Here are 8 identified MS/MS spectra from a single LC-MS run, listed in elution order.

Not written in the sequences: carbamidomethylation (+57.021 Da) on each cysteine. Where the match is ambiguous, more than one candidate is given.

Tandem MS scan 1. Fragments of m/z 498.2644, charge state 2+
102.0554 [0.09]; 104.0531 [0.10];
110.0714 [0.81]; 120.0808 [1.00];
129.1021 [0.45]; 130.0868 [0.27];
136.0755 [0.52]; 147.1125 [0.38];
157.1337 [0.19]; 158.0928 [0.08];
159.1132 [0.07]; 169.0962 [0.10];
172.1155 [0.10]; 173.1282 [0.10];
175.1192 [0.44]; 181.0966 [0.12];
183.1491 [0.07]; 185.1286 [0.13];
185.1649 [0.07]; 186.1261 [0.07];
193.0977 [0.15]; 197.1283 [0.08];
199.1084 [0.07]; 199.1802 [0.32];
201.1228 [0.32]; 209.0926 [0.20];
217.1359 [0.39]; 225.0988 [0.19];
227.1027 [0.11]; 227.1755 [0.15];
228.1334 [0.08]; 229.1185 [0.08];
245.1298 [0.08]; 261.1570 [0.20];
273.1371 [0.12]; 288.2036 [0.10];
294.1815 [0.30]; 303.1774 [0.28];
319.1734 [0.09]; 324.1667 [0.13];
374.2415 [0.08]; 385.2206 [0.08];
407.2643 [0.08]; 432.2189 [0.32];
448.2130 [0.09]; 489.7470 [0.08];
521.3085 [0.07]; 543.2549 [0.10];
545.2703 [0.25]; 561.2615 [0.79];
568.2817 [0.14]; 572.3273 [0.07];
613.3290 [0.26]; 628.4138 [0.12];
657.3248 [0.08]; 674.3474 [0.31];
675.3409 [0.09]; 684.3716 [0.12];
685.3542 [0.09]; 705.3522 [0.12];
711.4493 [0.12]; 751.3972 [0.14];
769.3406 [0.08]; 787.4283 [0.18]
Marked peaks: 175.1192 (y1) | 303.1774 (y2) | 432.2189 (y3) | 561.2615 (y4) | 674.3474 (y5) | 787.4283 (y6) | 209.0926 (b2) | 158.0928 (y1-NH3) | 543.2549 (y4-H2O) | 657.3248 (y5-NH3) | 675.3409 (b6-H2O) | 181.0966 (a2) | 294.1815 (a3) | 489.7470 (prec-NH3^2+) | 102.0554 (E immonium)
Interpretation: (-17.03)-QPLLEEQR
Reliability: 99%
Not ruled out: none close
Mods: cyclisation to pyroglutamate on the N-terminus
Further peaks fit a co-eluting peptide: RIDIDAFDPESGR [z=3] - 319.1734 (y3) | 385.2206 (b3) | 448.2130 (y4) | 545.2703 (y5) | 613.3290 (b5) | 684.3716 (b6)

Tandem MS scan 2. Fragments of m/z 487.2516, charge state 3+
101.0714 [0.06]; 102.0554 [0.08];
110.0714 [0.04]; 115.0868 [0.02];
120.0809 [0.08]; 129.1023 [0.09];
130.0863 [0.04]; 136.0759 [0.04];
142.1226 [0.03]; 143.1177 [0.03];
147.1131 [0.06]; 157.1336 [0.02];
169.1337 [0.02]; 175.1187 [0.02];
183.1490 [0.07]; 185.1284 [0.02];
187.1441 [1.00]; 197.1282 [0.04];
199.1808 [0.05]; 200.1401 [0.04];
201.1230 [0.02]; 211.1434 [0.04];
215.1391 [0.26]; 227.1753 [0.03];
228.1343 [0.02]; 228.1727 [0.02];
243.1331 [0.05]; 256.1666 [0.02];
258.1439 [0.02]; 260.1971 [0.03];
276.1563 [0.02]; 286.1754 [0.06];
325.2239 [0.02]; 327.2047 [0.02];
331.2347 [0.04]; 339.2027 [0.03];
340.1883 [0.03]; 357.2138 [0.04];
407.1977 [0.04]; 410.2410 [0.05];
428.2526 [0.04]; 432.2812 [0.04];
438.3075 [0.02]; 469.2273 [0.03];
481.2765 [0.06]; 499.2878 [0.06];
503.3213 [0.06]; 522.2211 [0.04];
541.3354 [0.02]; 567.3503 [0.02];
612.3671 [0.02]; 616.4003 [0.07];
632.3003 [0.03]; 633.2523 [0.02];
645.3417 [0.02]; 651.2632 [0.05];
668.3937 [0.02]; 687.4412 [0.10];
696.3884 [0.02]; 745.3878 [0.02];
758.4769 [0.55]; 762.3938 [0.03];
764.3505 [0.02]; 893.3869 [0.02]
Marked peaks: 147.1131 (y1) | 276.1563 (y2) | 407.1977 (y3) | 522.2211 (y4) | 651.2632 (y5) | 764.3505 (y6) | 893.3869 (y7) | 228.1727 (b2) | 325.2239 (b3) | 438.3075 (b4) | 567.3503 (b5) | 696.3884 (b6) | 129.1023 (y1-H2O) | 130.0863 (y1-NH3) | 258.1439 (y2-H2O) | 633.2523 (y5-H2O) | 211.1434 (b2-NH3) | 340.1883 (b6-NH3^2+) | 668.3937 (a6) | 102.0554 (E immonium)
Interpretation: KVPLEELEDMEK
Reliability: 90%
Not ruled out: none close
Mods: none

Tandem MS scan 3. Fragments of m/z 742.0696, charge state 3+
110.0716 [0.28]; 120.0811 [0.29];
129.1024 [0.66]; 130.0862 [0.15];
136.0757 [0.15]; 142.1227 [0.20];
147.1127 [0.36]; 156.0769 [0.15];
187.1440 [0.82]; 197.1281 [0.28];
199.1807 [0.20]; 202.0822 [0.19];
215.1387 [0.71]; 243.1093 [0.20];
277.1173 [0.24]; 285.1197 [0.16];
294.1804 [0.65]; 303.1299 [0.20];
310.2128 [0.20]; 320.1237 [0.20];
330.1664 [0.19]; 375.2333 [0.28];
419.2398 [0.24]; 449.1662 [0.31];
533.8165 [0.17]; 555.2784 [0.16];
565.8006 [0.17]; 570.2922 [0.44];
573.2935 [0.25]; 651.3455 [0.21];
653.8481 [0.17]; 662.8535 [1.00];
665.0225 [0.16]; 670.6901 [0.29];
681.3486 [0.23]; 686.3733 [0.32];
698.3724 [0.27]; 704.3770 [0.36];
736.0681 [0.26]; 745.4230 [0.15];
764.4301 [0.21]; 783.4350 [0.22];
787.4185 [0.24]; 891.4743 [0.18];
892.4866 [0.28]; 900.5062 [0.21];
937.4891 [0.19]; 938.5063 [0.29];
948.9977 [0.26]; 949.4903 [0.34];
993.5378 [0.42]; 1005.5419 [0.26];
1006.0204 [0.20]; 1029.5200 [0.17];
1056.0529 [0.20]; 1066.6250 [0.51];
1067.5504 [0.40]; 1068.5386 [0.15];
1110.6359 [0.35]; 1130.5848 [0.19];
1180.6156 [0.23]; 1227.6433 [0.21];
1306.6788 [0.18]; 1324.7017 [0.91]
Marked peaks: 147.1127 (y1) | 651.3455 (y6) | 764.4301 (y7) | 892.4866 (y8) | 993.5378 (y9) | 1130.5848 (y10) | 565.8006 (y10^2+) | 1227.6433 (y11) | 1324.7017 (y12) | 662.8535 (y12^2+) | 783.4350 (y14^2+) | 891.4743 (y16^2+) | 948.9977 (y17^2+) | 1005.5419 (y18^2+) | 670.6901 (y18^3+) | 1056.0529 (y19^2+) | 704.3770 (y19^3+) | 215.1387 (b2) | 787.4185 (b7) | 900.5062 (b8) | 129.1024 (y1-H2O) | 130.0862 (y1-NH3) | 1306.6788 (y12-H2O) | 653.8481 (y12-H2O^2+) | 197.1281 (b2-H2O) | 310.2128 (b3-H2O) | 187.1440 (a2) | 736.0681 (prec-H2O^3+) | 330.1664 (int TLD) | 110.0716 (H immonium) | 120.0811 (F immonium)
Interpretation: ITLDTDKLPPHTQIFQAGTK
Reliability: 99%
Not ruled out: none close
Mods: none

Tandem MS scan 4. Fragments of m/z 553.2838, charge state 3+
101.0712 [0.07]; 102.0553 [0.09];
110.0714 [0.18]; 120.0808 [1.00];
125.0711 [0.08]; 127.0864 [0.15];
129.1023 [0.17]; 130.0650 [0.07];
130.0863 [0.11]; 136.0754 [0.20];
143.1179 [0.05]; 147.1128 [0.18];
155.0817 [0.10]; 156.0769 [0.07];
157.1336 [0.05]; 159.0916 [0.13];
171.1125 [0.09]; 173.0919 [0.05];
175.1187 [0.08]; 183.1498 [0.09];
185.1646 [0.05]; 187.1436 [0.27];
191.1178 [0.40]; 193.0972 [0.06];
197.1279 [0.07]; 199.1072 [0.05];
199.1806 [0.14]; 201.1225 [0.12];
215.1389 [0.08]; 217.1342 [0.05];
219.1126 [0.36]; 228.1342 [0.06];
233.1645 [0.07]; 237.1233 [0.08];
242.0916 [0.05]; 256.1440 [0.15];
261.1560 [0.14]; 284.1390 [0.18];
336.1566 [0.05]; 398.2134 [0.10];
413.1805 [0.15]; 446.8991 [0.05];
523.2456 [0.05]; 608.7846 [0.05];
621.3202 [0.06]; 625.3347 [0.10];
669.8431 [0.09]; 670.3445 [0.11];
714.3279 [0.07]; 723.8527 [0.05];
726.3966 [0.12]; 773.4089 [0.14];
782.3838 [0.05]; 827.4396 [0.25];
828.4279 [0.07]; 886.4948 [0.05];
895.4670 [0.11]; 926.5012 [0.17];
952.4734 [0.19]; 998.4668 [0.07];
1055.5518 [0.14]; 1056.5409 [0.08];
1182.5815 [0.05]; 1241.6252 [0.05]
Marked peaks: 147.1128 (y1) | 261.1560 (y2) | 398.2134 (y3) | 625.3347 (y5) | 726.3966 (y6) | 827.4396 (y7) | 926.5012 (y8) | 1055.5518 (y9) | 1241.6252 (y10) | 621.3202 (y10^2+) | 669.8431 (y11^2+) | 446.8991 (y11^3+) | 219.1126 (b2) | 129.1023 (y1-H2O) | 130.0863 (y1-NH3) | 714.3279 (b6-H2O) | 191.1178 (a2) | 155.0817 (int AT-H2O) | 171.1125 (int TP-CO) | 173.0919 (int AT) | 199.1072 (int TP) | 201.1225 (int VT) | 228.1342 (int NL) | 256.1440 (int PW-CO) | 284.1390 (int PW) | 413.1805 (int PWE) | 102.0553 (E immonium) | 110.0714 (H immonium) | 120.0808 (F immonium) | 159.0916 (W immonium) | 670.3445 (y11^2+ iso1)
Interpretation: FATPWEVTTNLHNK
Reliability: 99%
Not ruled out: none close
Mods: none

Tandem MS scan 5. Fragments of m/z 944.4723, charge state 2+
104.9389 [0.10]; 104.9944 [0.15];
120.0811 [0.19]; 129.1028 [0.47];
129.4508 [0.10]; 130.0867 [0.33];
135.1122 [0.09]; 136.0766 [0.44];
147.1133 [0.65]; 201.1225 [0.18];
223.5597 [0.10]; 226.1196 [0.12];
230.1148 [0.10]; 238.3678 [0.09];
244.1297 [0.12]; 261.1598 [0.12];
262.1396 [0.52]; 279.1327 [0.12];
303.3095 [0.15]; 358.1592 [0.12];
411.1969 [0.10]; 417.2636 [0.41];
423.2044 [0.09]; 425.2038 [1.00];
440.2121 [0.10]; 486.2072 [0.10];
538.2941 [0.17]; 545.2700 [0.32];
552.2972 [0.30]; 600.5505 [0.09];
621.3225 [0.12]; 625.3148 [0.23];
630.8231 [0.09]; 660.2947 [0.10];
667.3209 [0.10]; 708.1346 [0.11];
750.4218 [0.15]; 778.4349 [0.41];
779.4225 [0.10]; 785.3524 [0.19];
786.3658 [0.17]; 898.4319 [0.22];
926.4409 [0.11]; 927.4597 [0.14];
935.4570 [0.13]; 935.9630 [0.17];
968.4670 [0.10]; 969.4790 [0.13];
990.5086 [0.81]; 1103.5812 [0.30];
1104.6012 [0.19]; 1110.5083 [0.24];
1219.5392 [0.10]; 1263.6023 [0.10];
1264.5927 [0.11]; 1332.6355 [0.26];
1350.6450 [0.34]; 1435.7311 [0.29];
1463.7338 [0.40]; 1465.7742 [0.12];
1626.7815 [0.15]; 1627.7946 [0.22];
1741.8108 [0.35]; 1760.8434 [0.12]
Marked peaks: 147.1133 (y1) | 262.1396 (y2) | 425.2038 (y3) | 538.2941 (y4) | 625.3148 (y5) | 785.3524 (y6) | 898.4319 (y7) | 1110.5083 (y9) | 1627.7946 (y13) | 261.1598 (b2) | 417.2636 (b3) | 778.4349 (b6) | 990.5086 (b8) | 1103.5812 (b9) | 552.2972 (b9^2+) | 1263.6023 (b10) | 1350.6450 (b11) | 1463.7338 (b12) | 1626.7815 (b13) | 1741.8108 (b14) | 129.1028 (y1-H2O) | 130.0867 (y1-NH3) | 244.1297 (y2-H2O) | 1332.6355 (b11-H2O) | 667.3209 (b11-NH3^2+) | 1435.7311 (a12) | 935.4570 (prec-H2O^2+) | 935.9630 (prec-NH3^2+) | 201.1225 (int SI) | 120.0811 (F immonium) | 136.0766 (Y immonium)
Interpretation: FLRPTYPDLCSIYDK
Reliability: 99%
Not ruled out: none close
Mods: only the fixed ones

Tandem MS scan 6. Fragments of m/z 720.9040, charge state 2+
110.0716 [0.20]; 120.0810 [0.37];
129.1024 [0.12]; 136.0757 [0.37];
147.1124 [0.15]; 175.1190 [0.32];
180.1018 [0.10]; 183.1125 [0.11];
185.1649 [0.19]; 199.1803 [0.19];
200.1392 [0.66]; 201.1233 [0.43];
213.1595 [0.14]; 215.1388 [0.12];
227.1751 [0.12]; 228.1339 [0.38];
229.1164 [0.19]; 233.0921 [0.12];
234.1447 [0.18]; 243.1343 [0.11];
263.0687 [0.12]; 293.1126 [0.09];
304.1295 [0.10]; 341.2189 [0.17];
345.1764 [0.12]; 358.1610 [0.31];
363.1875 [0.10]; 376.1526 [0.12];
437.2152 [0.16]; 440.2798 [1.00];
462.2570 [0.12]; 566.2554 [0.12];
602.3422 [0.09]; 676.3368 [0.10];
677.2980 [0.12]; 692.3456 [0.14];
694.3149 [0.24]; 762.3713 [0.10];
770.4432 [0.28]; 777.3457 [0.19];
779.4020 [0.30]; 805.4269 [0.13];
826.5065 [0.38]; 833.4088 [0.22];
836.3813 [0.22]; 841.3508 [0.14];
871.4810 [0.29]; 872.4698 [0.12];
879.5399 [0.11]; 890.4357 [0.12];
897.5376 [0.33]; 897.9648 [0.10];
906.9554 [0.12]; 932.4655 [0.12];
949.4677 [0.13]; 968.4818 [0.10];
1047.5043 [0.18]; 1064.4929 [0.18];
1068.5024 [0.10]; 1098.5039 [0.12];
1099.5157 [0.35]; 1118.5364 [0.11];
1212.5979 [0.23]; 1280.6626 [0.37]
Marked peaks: 147.1124 (y1) | 602.3422 (y6) | 770.4432 (y8) | 871.4810 (y9) | 243.1343 (b2) | 358.1610 (b3) | 129.1024 (y1-H2O) | 215.1388 (a2)
Interpretation: LEDLVTPAGAVDLK
Reliability: 90%
Not ruled out: none close
Mods: none
Further peaks fit a co-eluting peptide: DLM(+15.99)DLCDVVESK [z=2] - 229.1164 (b2) | 234.1447 (y2) | 363.1875 (y3) | 376.1526 (b3) | 462.2570 (y4) | 836.3813 (y7) | 949.4677 (y8) | 1064.4929 (y9)

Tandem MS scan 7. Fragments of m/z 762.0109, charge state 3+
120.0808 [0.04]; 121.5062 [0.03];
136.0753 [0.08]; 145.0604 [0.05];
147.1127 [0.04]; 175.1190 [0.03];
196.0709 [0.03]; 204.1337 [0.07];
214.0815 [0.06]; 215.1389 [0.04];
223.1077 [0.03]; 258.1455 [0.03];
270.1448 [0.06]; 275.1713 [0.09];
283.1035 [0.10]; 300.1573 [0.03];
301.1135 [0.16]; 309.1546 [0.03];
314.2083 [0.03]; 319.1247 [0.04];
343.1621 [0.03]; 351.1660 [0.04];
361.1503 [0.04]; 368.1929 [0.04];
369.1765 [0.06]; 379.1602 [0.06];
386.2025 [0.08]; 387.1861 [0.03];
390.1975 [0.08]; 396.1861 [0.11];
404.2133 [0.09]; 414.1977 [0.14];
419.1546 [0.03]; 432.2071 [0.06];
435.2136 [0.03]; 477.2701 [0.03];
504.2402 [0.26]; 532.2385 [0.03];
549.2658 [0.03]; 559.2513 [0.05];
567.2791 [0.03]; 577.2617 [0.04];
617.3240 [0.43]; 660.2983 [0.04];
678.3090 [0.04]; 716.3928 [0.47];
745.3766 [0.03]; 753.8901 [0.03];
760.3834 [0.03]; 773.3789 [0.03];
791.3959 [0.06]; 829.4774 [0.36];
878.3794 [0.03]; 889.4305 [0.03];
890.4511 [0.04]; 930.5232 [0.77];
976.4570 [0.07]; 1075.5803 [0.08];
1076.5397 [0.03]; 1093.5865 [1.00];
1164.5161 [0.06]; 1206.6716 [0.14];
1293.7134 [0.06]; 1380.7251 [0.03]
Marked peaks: 175.1190 (y1) | 760.3834 (y6) | 889.4305 (y7) | 976.4570 (y8) | 1164.5161 (y10) | 878.3794 (b7) | 120.0808 (F immonium)
Interpretation: FIQNCSQIEGMSEDDIELR
Reliability: 90%
Not ruled out: none close
Mods: only the fixed ones

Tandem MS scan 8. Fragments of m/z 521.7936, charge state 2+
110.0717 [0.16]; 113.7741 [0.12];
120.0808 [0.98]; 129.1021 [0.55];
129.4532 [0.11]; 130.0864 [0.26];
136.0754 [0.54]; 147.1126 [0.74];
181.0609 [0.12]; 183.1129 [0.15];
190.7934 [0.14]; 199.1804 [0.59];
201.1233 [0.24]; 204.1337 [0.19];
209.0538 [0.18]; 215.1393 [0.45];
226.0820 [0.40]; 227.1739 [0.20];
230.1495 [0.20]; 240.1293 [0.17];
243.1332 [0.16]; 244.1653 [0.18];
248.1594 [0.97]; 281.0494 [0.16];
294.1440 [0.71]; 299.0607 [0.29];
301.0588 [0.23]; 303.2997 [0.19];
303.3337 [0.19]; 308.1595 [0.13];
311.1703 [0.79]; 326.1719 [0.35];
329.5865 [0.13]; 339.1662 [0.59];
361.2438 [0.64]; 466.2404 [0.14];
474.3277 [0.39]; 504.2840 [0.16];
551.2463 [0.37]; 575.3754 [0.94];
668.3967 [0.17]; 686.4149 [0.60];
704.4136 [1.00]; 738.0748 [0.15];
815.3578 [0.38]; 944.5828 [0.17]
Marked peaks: 147.1126 (y1) | 248.1594 (y2) | 361.2438 (y3) | 474.3277 (y4) | 575.3754 (y5) | 704.4136 (y6) | 226.0820 (b2) | 339.1662 (b3) | 129.1021 (y1-H2O) | 130.0864 (y1-NH3) | 230.1495 (y2-H2O) | 209.0538 (b2-NH3) | 551.2463 (b5-H2O) | 311.1703 (a3) | 199.1804 (int LL-CO) | 215.1393 (int TL) | 227.1739 (int LL) | 243.1332 (int IE)
Interpretation: (-17.03)-QNIETLLTK
Reliability: 99%
Not ruled out: none close
Mods: cyclisation to pyroglutamate on the N-terminus

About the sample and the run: The protease here was trypsin. The fragments were produced by HCD.